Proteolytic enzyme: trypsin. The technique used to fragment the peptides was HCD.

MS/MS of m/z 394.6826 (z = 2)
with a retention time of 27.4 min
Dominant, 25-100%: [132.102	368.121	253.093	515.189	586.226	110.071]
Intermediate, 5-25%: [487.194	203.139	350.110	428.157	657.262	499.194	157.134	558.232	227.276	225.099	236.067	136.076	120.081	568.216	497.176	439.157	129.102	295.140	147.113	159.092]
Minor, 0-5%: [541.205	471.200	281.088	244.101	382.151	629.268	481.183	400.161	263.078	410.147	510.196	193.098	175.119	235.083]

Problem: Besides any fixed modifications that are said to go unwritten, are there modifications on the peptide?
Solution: The answer is no.

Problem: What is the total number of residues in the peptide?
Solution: Number of residues: 7.

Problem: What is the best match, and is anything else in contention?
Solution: DHDFAAI [98%]

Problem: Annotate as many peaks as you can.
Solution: 132.102: y1, 203.139: y2, 253.093: b2, 368.121: b3, 515.189: b4, 586.226: b5, 657.262: b6, 235.083: b2-H2O, 350.110: b3-H2O, 497.176: b4-H2O, 568.216: b5-H2O, 225.099: a2, 487.194: a4, 558.232: a5, 629.268: a6, 400.161: internal HDF, 471.200: internal HDFA, 110.071: Imm-H, 120.081: Imm-F

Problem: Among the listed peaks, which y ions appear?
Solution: y1 and y2.

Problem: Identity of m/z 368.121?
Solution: For m/z 368.121, the assignment is b3: the first 3 residues (DHD), charge 1+.

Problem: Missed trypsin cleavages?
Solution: Zero.

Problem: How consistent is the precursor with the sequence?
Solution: The calculated m/z equals 394.6823; accordingly, the error equals +0.7 ppm.